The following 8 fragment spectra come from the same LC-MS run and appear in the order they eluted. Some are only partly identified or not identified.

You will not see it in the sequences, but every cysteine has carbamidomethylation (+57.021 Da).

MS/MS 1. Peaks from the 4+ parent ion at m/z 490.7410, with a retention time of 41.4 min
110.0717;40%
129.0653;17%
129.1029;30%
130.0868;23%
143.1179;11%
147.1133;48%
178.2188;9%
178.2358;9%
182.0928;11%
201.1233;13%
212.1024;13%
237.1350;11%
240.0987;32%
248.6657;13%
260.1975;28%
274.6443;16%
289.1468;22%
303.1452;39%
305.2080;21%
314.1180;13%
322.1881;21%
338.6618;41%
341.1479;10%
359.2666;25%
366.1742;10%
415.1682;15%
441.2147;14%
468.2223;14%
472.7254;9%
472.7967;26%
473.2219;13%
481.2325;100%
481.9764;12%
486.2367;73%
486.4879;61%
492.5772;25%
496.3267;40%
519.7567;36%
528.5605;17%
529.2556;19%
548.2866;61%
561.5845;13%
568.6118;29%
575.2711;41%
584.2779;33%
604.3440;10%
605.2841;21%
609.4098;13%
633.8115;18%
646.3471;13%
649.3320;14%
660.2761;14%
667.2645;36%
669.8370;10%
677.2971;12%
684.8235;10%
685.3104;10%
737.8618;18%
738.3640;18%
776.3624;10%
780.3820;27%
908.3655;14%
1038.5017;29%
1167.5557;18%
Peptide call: QQTQHAVEGD(-18.01)CDIHVLK, probability 0.45 or QQTQHAVEGDCD(-18.01)IHVLK, probability 0.45
Localization is not certain.
Assignments under the best match: 110.0717 immonium H | 129.1029 y1-H2O | 130.0868 y1-NH3 | 147.1133 y1 | 237.1350 int HV | 240.0987 b2-NH3 | 248.6657 y4^2 | 260.1975 y2 | 303.1452 b5-H2O^2 | 305.2080 y5^2 | 338.6618 b6-H2O^2 | 341.1479 b3-NH3 | 359.2666 y3 | 468.2223 b4-H2O | 481.2325 b9-H2O^2 | 486.2367 b4 | 486.4879 precursor-NH3^4 | 496.3267 y4 | 519.7567 y9^2 | 568.6118 y15^3 | 575.2711 y10-H2O^2 | 584.2779 y10^2 | 605.2841 b16^3 | 609.4098 y5 | 633.8115 y11^2 | 667.2645 b12-H2O^2 | 677.2971 b6-NH3 | 737.8618 y13^2 | 738.3640 y13^2+i | 776.3624 b7-NH3 | 1038.5017 y9 | 1167.5557 y10

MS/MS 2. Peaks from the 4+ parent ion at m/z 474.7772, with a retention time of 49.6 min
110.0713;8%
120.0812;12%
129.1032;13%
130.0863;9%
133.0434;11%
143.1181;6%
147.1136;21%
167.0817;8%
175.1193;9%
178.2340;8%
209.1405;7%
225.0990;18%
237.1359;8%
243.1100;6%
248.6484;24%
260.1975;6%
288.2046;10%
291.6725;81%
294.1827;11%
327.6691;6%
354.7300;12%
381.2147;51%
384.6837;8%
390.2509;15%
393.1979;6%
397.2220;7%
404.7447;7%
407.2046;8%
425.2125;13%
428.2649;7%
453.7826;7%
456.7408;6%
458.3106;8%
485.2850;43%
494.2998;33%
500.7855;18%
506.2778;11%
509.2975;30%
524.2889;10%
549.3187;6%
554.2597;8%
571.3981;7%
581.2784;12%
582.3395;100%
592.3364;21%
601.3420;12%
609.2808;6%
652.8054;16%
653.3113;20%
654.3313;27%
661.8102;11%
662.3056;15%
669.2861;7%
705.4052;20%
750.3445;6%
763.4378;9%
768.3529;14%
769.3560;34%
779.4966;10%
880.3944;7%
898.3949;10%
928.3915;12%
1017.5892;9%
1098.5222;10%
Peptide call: HVGKTPIVGQPSIPGGPVR, probability 0.90
Assignments: 110.0713 immonium H | 175.1193 y1 | 209.1405 a2 | 237.1359 b2 | 291.6725 y6^2 | 428.2649 y4 | 485.2850 y5 | 500.7855 b10-NH3^2 | 506.2778 b5-NH3 | 509.2975 b10^2 | 524.2889 y11-NH3^2 | 582.3395 y6 | 592.3364 b12-H2O^2 | 601.3420 b12^2 | 763.4378 b16^2 | 1017.5892 b10

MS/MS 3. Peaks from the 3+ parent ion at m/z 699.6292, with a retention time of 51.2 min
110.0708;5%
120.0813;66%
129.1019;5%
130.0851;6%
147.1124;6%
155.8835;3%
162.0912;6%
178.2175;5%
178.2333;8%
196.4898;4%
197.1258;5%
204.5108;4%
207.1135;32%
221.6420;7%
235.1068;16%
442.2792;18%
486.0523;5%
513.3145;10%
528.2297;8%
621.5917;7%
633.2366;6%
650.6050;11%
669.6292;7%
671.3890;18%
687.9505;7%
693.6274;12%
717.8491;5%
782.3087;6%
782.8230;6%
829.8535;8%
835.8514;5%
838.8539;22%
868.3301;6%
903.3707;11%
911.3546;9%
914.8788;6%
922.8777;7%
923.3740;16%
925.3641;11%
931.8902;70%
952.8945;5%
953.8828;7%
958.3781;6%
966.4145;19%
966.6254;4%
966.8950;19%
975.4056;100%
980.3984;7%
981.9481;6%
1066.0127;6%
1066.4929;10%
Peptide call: FSGELNNEGCFSQQVNTK, carrying a calcium ion in place of two protons (+37.947 Da) at an undetermined site, probability 0.40
Assignments: 120.0813 immonium F | 129.1019 y1-H2O | 130.0851 y1-NH3 | 147.1124 y1 | 207.1135 a2 | 235.1068 b2 | 621.5917 y16^3 | 650.6050 y17^3 | 693.6274 precursor-H2O^3 | 782.3087 y13^2 | 829.8535 y14-H2O^2 | 838.8539 y14^2 | 903.3707 y15^2 | 922.8777 y16-H2O^2 | 923.3740 y16-NH3^2 | 931.8902 y16^2 | 966.8950 y17-NH3^2 | 975.4056 y17^2

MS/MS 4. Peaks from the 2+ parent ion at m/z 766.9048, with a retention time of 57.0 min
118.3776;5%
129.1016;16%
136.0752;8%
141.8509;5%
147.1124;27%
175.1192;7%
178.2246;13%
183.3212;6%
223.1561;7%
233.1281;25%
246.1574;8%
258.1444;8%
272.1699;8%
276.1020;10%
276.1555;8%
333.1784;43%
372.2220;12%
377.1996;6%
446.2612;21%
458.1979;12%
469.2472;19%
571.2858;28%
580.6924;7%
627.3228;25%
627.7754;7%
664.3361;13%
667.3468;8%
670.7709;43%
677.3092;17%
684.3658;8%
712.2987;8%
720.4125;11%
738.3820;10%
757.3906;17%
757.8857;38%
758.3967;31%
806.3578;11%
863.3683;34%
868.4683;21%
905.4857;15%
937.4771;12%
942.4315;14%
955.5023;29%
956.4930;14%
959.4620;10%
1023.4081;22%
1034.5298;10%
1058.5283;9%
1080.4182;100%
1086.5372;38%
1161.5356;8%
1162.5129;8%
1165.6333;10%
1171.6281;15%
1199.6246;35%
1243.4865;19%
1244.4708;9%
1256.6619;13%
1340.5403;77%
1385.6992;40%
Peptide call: RGLNADQLSMLGEK at M+1, probability 0.99
Assignments: 129.1016 y1-H2O | 147.1124 y1 | 258.1444 y2-H2O | 276.1555 y2 | 333.1784 y3 | 446.2612 y4 | 469.2472 b9-H2O^2 | 627.3228 b6 | 664.3361 y6 | 757.3906 precursor-H2O^2 | 757.8857 precursor-NH3^2 | 868.4683 b8 | 905.4857 y8 | 937.4771 b9-H2O | 955.5023 b9 | 1086.5372 b10 | 1171.6281 a11 | 1199.6246 b11 | 1256.6619 b12 | 1385.6992 b13

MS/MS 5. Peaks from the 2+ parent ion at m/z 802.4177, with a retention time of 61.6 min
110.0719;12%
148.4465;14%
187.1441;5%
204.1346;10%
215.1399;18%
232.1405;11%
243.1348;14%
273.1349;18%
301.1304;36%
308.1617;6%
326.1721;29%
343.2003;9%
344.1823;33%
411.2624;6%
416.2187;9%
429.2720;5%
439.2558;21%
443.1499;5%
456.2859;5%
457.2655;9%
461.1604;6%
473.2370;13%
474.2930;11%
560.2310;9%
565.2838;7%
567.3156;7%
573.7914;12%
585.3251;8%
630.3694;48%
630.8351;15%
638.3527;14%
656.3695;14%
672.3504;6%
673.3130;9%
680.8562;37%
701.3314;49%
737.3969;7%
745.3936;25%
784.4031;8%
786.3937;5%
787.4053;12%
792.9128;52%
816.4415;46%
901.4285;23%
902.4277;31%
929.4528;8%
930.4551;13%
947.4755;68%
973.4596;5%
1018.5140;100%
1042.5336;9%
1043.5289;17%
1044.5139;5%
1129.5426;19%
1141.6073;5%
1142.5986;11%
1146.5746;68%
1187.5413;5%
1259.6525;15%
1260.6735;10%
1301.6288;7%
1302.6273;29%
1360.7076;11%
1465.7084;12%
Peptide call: ELTLQAMADGVNKGR at M+1, probability 0.99
Assignments: 215.1399 a2 | 232.1405 y2 | 243.1348 b2 | 326.1721 b3-H2O | 343.2003 int TLQ | 344.1823 b3 | 429.2720 a4 | 439.2558 b4-H2O | 456.2859 int LTLQ | 457.2655 b4 | 565.2838 y11-NH3^2 | 567.3156 b5-H2O | 573.7914 y11^2 | 585.3251 b5 | 630.3694 y6 | 638.3527 b6-H2O | 656.3695 b6 | 672.3504 y13-NH3^2 | 680.8562 y13^2 | 737.3969 y14^2 | 745.3936 y7 | 787.4053 b7 | 792.9128 precursor-H2O^2 | 816.4415 y8 | 929.4528 y9-H2O | 930.4551 y9-NH3 | 947.4755 y9 | 973.4596 b9 | 1018.5140 y10 | 1129.5426 b11 | 1146.5746 y11 | 1259.6525 y12 | 1360.7076 y13

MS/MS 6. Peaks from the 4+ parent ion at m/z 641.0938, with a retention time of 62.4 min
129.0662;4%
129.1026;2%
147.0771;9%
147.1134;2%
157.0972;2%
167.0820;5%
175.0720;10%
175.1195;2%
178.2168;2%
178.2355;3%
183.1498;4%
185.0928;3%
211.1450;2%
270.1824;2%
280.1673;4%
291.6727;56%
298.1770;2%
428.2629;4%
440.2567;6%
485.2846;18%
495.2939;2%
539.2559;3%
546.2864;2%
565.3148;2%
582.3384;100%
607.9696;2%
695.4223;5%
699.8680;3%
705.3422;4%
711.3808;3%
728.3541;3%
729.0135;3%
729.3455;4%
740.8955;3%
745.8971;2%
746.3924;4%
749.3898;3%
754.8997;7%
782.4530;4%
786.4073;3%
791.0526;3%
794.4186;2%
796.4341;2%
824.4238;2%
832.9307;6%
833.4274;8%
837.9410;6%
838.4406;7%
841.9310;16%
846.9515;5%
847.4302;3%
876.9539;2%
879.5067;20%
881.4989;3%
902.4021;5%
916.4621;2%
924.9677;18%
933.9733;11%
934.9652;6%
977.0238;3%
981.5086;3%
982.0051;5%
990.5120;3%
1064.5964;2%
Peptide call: SSSGEAFHVGKTPIVGQPSIPGGPVR, probability 0.90
Assignments: 129.1026 int VG-CO | 147.0771 a2 | 157.0972 int VG | 167.0820 int PS-H2O | 175.0720 b2 | 175.1195 y1 | 183.1498 int PI-CO | 185.0928 int PS | 211.1450 int PI | 270.1824 int IVG | 280.1673 int PSI-H2O | 291.6727 y6^2 | 298.1770 int PSI | 428.2629 y4 | 440.2567 y9^2 | 485.2846 y5 | 495.2939 int PIVGQ | 565.3148 y6-NH3 | 582.3384 y6 | 695.4223 y7 | 749.3898 b15^2 | 782.4530 y8 | 796.4341 y24^3 | 832.9307 b17-H2O^2 | 833.4274 b17-H2O^2+i | 841.9310 b17^2 | 879.5067 y9 | 902.4021 b9 | 924.9677 b19-H2O^2 | 933.9733 b19^2 | 981.5086 b20-H2O^2 | 982.0051 b20-NH3^2 | 990.5120 b20^2 | 1064.5964 y11

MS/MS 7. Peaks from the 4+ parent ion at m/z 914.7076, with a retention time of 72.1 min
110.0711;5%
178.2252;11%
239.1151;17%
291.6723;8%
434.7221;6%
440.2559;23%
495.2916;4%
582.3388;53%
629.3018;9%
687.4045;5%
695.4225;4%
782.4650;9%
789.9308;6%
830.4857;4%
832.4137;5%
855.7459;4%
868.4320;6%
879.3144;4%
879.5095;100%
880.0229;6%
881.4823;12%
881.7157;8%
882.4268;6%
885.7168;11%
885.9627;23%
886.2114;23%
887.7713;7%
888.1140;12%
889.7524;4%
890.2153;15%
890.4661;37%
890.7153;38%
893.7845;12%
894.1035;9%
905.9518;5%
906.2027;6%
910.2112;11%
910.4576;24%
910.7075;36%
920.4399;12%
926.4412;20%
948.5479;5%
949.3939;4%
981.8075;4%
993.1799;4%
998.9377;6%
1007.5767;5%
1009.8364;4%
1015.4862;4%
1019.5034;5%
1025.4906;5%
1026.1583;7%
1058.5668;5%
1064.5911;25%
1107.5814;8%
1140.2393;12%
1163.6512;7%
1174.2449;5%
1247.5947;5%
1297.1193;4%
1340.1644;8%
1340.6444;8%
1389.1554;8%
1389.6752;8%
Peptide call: HTFSGVAS(+79.97)VESSSGEAFHVGKTPIVGQPSIPGGPVR, probability 0.60 or HTFS(+79.97)GVASVESSSGEAFHVGKTPIVGQPSIPGGPVR, probability 0.10
Localization is not certain.
Assignments under the best match: 110.0711 immonium H | 239.1151 b2 | 291.6723 y6^2 | 434.7221 b9-H3PO4^2 | 440.2559 y9^2 | 495.2916 y10-H2O^2 | 582.3388 y6 | 629.3018 b6 | 687.4045 y14^2 | 695.4225 y7 | 782.4650 y8 | 830.4857 y17^2 | 868.4320 b9-H3PO4 | 879.5095 y9 | 880.0229 y18^2 | 890.2153 precursor-H3PO4^4 | 890.4661 precursor-H3PO4^4+i | 890.7153 precursor-H3PO4^4+2i | 910.2112 precursor-H2O^4 | 910.4576 precursor-NH3^4 | 910.7075 precursor-NH3^4+i | 926.4412 b27^3 | 948.5479 y19^2 | 949.3939 b18^2 | 998.9377 b19^2 | 1007.5767 y10 | 1009.8364 y30^3 | 1025.4906 b30^3 | 1064.5911 y11 | 1163.6512 y12 | 1340.1644 b27-H3PO4^2 | 1389.1554 b27^2

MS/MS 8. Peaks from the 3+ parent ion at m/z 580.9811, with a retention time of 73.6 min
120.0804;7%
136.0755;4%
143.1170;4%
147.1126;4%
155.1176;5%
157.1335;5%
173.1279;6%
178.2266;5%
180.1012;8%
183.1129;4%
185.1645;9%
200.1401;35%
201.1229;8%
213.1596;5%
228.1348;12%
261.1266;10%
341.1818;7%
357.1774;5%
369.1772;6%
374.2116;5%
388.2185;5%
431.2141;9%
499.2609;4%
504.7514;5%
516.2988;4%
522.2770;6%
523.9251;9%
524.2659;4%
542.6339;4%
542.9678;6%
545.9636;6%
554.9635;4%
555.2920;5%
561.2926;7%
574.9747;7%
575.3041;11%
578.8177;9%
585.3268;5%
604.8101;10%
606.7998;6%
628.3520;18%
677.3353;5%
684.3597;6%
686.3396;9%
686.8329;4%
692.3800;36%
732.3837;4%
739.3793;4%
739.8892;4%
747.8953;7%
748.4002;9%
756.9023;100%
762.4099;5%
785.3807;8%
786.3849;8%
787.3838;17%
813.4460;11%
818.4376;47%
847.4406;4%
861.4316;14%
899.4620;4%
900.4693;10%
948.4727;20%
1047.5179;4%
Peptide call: NLEQVLREEGHFLR at M+1, probability 0.90
Assignments: 120.0804 immonium F | 185.1645 int VL-CO | 200.1401 a2 | 213.1596 int VL | 228.1348 b2 | 357.1774 b3 | 522.2770 y8^2 | 542.6339 y13^3 | 542.9678 y13^3+i | 574.9747 precursor-NH3^3 | 575.3041 precursor-NH3^3+i | 578.8177 y9^2 | 628.3520 y10^2 | 692.3800 y11^2 | 747.8953 y12-H2O^2 | 748.4002 y12-H2O^2+i | 756.9023 y12^2 | 813.4460 y13^2

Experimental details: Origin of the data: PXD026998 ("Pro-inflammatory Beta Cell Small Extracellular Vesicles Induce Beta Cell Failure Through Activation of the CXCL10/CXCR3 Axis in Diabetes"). organism=Mus musculus. The sample: strain: MIN6; material: small extracellular vesicles from beta cells; treatment: pro-inflammatory cytokines. Proteolytic enzyme: trypsin. Instrument = Orbitrap Fusion Lumos; fragmentation = HCD.